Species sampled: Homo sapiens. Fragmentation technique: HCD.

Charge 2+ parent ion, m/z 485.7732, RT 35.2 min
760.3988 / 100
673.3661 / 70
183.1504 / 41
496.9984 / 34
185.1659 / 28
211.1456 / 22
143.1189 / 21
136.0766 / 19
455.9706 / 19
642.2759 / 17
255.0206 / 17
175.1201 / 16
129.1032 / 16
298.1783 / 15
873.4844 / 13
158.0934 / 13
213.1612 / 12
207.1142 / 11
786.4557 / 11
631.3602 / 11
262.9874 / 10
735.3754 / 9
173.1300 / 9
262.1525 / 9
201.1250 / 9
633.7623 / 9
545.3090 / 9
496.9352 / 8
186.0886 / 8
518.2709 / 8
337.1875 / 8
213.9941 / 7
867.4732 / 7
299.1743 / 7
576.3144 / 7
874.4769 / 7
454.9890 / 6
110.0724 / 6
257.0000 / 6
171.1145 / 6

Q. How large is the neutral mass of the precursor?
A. 969.532 Da, found by subtracting 1.00728 from the m/z and multiplying the difference by 2.

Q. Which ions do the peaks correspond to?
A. y_1-NH3 (158.0934), int(LS-CO) (173.1300), y_1 (175.1201), a_2 (183.1504), int(LS) (201.1250), b_2 (211.1456), y_2 (262.1525), b_3 (298.1783), y_6^2 (337.1875), y_5 (576.3144), y_6 (673.3661), y_7 (760.3988), y_8 (873.4844)

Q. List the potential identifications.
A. PLSPSLNSR 99%

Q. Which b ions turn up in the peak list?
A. b2 and b3.

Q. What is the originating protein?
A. F-box only protein 42 (FBXO42, Q6P3S6), residues 363 to 371.